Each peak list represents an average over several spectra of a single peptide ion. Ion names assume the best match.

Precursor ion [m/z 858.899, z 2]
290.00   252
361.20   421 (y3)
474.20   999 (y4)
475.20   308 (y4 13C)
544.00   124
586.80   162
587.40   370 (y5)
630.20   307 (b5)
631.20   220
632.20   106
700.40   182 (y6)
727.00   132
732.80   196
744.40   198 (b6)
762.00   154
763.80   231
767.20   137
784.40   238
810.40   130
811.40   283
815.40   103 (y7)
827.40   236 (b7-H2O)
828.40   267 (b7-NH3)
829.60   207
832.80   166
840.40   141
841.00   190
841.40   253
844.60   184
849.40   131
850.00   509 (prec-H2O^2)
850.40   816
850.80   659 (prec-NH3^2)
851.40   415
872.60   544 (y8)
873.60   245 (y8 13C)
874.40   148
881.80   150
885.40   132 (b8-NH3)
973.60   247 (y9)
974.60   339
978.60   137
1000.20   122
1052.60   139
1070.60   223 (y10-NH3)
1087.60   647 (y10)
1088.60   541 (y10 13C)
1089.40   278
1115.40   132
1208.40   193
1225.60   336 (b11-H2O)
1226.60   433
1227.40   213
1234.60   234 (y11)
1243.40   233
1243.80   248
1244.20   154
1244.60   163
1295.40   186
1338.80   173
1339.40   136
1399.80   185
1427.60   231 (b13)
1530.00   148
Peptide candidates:
1) GDM(ox)YFNTGDLILADR (high)
Mods: oxidation on M3 | Formula: C74H113N19O26S | Explained intensity: 47% | Backbone bonds with an ion: 10 of 14

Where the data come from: Sample organism: Danio rerio. Method used for fragmentation: CID. Fragment m/z values are accurate only to about 0.5.